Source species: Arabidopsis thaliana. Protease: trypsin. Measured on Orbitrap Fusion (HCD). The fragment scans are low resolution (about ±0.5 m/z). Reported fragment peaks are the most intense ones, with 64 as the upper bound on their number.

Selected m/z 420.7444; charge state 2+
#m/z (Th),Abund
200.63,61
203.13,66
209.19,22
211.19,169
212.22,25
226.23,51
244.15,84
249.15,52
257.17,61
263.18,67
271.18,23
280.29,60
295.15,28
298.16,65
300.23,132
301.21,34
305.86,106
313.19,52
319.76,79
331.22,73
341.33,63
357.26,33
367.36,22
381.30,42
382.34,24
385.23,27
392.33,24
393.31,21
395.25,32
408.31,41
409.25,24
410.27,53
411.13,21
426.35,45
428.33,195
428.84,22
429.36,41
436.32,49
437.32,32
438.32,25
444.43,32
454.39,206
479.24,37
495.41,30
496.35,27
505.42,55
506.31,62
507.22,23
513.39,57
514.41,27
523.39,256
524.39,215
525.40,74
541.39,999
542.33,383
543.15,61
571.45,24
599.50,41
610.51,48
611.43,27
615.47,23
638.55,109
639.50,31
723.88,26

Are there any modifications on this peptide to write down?
No modifications to list.

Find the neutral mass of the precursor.
With 1.00728 as the proton mass, (m/z − 1.00728) × 2 = 839.474 Da.

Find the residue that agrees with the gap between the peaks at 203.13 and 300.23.
Between the peaks lies a gap of 97.10, matching proline (P), for which the residue mass is 97.05.

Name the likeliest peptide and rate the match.
DKSPLPIA
ID confidence: 95%

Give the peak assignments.
203.13 y2
226.23 b2-H2O
244.15 b2
300.23 y3
313.19 b3-H2O
331.22 b3
410.27 b4-H2O
428.33 b4
523.39 b5-H2O
541.39 b5
542.33 b5 M+1
638.55 b6
639.50 b6 M+1

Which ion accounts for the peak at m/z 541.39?
m/z 541.39 corresponds to b5, i.e. the first 5 residues (DKSPL), charge 1+.